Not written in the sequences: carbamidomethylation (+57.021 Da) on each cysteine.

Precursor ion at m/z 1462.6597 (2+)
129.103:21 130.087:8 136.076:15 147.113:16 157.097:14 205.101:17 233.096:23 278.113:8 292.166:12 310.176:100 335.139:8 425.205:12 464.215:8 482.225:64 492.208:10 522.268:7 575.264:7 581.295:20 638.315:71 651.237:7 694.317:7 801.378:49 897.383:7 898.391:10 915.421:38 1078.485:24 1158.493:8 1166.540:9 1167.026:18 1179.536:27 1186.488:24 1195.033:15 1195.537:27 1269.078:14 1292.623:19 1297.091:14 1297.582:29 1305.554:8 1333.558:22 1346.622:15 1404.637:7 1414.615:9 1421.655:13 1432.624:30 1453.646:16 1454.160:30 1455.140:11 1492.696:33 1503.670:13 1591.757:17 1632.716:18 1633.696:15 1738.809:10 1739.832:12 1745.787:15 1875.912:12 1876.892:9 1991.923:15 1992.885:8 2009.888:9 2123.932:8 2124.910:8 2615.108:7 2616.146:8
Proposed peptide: TMVGFGPEDDHFVAELTYNYGVGDYK (99%)
Modified residues: none | Intensity explained: 86% | Protein: Glyoxalase domain-containing protein 4 (GLOD4, Q9HC38) | Location: 71-96 | Species: Homo sapiens | Residues whose order the peaks leave open: T1-M2, G4-F5, P7-D10
Ions assigned:
ion	m/z
y1+	147.113
y2+	310.176
y3+	425.205
y4+	482.225
y5+	581.295
y6+	638.315
y7+	801.378
y8+	915.421
y9+	1078.485
y10+	1179.536
y11+	1292.623
y12+	1421.655
y13+	1492.696
y14+	1591.757
y15+	1738.809
y16+	1875.912
y20++	1166.540
y21++	1195.033
y23++	1297.091
y24++	1346.622
b2+	233.096
b11+	1186.488
b12+	1333.558
b13+	1432.624
b14+	1503.670
b15+	1632.716
b16+	1745.787
b18+	2009.888
b19+	2123.932
b24+	2615.108
y1-H2O+	129.103
y1-NH3+	130.087
y2-H2O+	292.166
y4-H2O+	464.215
y8-NH3+	898.391
y12-NH3+	1404.637
b6-H2O+	575.264
b13-H2O+	1414.615
a2+	205.101
a11+	1158.493
a12+	1305.554
p-H2O++	1453.646
p-NH3++	1454.160
internal VG	157.097
internal YN	278.113
imm(Y)	136.076
y21++ M+1	1195.537
y23++ M+1	1297.582

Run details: Sample from Homo sapiens. Digestion protease: trypsin. Fragmented by HCD.